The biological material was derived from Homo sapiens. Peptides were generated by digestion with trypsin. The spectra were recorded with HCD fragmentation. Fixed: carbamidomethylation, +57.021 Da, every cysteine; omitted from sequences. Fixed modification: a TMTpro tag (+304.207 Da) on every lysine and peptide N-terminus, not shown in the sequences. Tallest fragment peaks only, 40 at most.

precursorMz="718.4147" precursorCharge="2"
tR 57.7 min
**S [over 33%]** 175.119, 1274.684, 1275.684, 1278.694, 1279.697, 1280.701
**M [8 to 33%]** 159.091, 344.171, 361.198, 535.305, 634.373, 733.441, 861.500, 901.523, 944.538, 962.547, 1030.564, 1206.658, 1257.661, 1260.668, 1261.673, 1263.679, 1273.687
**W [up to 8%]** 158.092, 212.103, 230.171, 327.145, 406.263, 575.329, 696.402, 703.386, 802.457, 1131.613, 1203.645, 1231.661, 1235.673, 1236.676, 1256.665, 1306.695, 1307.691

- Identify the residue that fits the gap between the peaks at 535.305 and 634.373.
  A difference of 99.068 is observed; it matches valine (V), residue mass 99.068.

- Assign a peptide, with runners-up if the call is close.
  TEVVQTLWR, high

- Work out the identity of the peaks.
  y1 175.119; y2 361.198; y4 575.329; y5 703.386; y6 802.457; y7 901.523; y8 1030.564; b1 406.263; b2 535.305; b3 634.373; b4 733.441; b5 861.500; b6 962.547; y1-NH3 158.092; y2-NH3 344.171; b6-H2O 944.538; immonium W 159.091

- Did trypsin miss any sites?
  It has none.

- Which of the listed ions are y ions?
  y1, y2, y4, y5, y6, y7 and y8.

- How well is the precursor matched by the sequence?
  We calculate m/z 718.4151, so the error is -0.5 ppm.

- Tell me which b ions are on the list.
  b1, b2, b3, b4, b5 and b6.